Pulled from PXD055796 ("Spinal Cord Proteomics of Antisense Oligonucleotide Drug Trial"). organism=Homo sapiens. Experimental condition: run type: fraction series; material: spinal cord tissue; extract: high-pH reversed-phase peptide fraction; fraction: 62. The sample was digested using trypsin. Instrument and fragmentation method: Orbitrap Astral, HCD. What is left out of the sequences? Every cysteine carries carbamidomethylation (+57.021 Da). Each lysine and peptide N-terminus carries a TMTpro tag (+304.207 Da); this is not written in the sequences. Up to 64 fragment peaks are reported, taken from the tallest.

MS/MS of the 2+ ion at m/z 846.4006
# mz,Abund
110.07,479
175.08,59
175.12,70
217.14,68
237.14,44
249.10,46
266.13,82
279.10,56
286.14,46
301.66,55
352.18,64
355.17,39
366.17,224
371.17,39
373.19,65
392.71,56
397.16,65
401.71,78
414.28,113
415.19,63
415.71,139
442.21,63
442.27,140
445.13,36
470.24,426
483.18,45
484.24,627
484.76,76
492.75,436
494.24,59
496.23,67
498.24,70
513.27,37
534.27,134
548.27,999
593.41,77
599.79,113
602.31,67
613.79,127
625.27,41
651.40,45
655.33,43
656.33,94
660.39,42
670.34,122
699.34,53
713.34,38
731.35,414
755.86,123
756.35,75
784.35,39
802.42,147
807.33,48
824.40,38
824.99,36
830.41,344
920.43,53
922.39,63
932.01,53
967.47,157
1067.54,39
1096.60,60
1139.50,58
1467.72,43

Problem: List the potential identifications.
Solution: HCEVHQMIGNY (99%)

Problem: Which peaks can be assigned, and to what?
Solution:
110.07 immonium H
266.13 int. HQ
279.10 y2-NH3
366.17 int. EVH
397.16 int. HQM
414.28 a1
442.27 b1
484.24 b5²⁺
494.24 int. EVHQ
496.23 int. VHQM
548.27 b6²⁺
602.31 b2
613.79 b7²⁺
670.34 b8²⁺
713.34 b3-H2O
731.35 b3
755.86 b10²⁺
802.42 a4
830.41 b4
967.47 b5

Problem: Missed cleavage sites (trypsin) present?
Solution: It has none.

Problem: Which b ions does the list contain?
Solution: b1, b2, b3, b4, b5, b6, b7, b8 and b10.